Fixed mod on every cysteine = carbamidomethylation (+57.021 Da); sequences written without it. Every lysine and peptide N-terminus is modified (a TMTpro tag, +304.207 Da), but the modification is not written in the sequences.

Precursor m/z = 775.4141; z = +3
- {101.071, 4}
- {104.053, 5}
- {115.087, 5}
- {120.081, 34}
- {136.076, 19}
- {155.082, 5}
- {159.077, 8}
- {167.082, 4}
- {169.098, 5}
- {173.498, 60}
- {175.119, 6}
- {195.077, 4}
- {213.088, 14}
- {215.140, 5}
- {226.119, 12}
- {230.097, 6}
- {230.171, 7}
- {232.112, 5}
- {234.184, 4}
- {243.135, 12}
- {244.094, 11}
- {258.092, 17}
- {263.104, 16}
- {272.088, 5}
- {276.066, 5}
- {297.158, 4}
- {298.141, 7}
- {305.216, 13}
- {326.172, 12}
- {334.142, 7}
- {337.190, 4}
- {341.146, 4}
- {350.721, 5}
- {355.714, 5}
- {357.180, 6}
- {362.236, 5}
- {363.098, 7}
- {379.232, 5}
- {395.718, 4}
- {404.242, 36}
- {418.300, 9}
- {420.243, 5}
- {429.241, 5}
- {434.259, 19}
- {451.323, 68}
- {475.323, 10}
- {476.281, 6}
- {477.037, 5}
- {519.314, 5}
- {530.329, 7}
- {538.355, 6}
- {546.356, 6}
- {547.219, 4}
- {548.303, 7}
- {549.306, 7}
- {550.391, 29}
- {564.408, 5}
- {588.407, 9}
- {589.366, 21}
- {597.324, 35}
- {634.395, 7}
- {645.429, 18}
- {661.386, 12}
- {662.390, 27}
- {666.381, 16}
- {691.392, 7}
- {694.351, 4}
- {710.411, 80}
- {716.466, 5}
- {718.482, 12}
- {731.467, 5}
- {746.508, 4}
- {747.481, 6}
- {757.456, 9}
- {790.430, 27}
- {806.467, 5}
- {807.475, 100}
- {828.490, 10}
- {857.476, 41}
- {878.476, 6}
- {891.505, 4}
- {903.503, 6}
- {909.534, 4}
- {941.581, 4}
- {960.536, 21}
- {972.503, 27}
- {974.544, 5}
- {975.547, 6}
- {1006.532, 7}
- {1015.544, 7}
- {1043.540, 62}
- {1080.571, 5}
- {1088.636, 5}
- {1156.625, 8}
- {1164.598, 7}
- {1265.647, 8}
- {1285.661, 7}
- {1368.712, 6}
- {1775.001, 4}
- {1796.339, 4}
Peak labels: 175.12 = y1 +R, 694.35 = y5, 878.48 = y7 +AL, 1006.53 = y8 +Q, 1164.60 = y10 +SA, 1265.65 = y11 +T, 418.30 = b1 +L, 546.36 = b2 +Q, 790.43 = b4 +ED, 903.50 = b5 +L, 960.54 = b6 +G, 101.07 = Q immonium, 136.08 = Y immonium, 305.22 = intact tag
ID: LQEDLGVTSAQALQYLDR, probable, 90%
Mods: only the fixed ones | Backbone bonds with an ion: 11 of 17 | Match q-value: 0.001 | Neutral mass: 2323.220 Da | Order not fixed by the main ion series: E3-D4, S9-A10, A12-L13, Q14-D17

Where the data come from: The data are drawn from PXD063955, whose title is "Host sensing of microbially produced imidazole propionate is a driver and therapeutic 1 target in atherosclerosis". The biological material was derived from Mus musculus. Protease: trypsin. The instrument in this experiment was Orbitrap Fusion; ions were fragmented by HCD.